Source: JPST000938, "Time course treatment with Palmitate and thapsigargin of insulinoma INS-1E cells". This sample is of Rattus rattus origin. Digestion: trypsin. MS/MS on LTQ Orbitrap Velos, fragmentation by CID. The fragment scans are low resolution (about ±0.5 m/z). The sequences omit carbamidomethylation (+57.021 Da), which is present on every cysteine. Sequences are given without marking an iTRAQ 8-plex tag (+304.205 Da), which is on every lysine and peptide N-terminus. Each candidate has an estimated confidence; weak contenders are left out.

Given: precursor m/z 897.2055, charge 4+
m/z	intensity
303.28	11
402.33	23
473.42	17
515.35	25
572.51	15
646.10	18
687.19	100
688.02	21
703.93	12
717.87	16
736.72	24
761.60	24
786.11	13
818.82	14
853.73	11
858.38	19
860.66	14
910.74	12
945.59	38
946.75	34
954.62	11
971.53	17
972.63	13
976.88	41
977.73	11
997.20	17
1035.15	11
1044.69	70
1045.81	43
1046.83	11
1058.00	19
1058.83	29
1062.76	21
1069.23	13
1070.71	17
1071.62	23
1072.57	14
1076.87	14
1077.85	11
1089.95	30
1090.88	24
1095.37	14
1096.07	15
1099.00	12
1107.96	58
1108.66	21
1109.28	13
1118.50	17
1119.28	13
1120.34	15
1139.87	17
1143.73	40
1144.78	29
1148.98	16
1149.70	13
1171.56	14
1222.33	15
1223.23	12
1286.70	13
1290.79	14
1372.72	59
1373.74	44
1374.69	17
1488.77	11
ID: NITQIAVVM[+15.9949]GSCTAGGAYVPAM[+15.9949]ADENIIVQR
Estimated confidence: 99%
Elemental formula: C145[13C]7H253N42[15N]O50S3; Calculated monoisotopic mass: 3584.7944 Da; Precursor mass error: -0.4 ppm; Intensity explained: 50%; Bond coverage: 15 of 30; Neutral mass: 3584.793 Da; Residues whose order the peaks leave open: N1-Q4, I5-A6, C12-A14, P20-I27, Q30-R31
Peak assignments:
303.28 y2+
402.33 y3+
515.35 y4+
687.19 y12++
761.60 b4+
853.73 y15++
910.74 y17++
945.59 b6+
976.88 b17++
1044.69 b7+
1045.81 b7+ M+1
1058.00 b18++
1076.87 y20++
1107.96 b19++
1120.34 y21++
1143.73 b8+
1144.78 b8+ M+1
1222.33 y23++
1290.79 b9+
1372.72 y12+
1373.74 y12+ M+1